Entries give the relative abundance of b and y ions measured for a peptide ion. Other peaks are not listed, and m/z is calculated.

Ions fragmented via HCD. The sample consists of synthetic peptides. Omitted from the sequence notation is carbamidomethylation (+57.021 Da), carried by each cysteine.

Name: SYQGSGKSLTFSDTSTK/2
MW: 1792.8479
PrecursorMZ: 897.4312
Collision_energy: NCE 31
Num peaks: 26
147.113 318 y1
248.160 380 y2
251.103 381 b2
335.193 422 y3
379.161 259 b3
436.183 139 b4
436.240 721 y4
551.267 182 y5
636.328 50 y12++
638.299 400 y6
679.844 63 y13++
708.354 541 y14++
772.384 565 y15++
785.368 415 y7
795.363 228 b8
853.915 107 y16++
886.415 577 y8
908.447 210 b9
999.499 376 y9
1009.495 65 b10
1086.531 999 y10
1214.626 180 y11
1271.648 396 y12
1358.622 433 b13
1415.701 801 y14
1459.670 72 b14

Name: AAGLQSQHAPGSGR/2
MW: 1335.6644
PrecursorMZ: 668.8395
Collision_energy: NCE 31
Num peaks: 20
143.081 40 b2
175.119 38 y1
200.103 221 b3
232.140 34 y2
313.187 130 b4
319.172 31 y3
376.194 60 y4
441.246 62 b5
473.247 999 y5
512.750 67 y10++
544.284 419 y6
569.292 59 y11++
597.802 172 y12++
633.321 55 y13++
681.343 390 y7
793.395 167 b8
809.401 132 y8
864.432 212 b9
896.433 343 y9
1024.492 211 y10

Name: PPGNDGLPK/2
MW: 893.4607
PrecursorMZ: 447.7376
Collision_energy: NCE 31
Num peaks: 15
147.113 125 y1
195.113 26 b2
244.166 826 y2
252.134 20 b3
357.250 16 y3
366.177 61 b4
399.211 999 y8++
414.271 140 y4
481.204 148 b5
529.298 22 y5
538.226 109 b6
643.341 42 y6
651.310 483 b7
700.362 154 y7
797.415 644 y8

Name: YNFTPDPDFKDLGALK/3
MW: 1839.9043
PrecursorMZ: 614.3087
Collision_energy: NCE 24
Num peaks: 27
147.113 21 y1
260.197 10 y2
278.114 460 b2
331.234 2 y3
372.734 4 y7++
388.255 9 y4
425.182 100 b3
446.269 97 y8++
501.340 40 y5
503.782 4 y9++
526.230 83 b4
552.308 551 y10++
609.822 43 y11++
616.366 20 y6
658.348 999 y12++
708.872 394 y13++
738.309 23 b6
744.461 8 y7
782.406 494 y14++
839.428 117 y15++
891.530 11 y8
950.389 5 b8
1006.557 4 y9
1103.609 37 y10
1218.636 4 y11
1315.689 23 y12
1416.737 2 y13

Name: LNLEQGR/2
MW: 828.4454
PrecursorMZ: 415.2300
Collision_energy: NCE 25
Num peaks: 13
175.119 22 y1
228.134 589 b2
232.140 105 y2
245.124 2 y4++
301.666 46 y5++
341.218 59 b3
358.688 35 y6++
360.199 437 y3
470.261 12 b4
489.242 516 y4
598.320 2 b5
602.326 999 y5
716.369 455 y6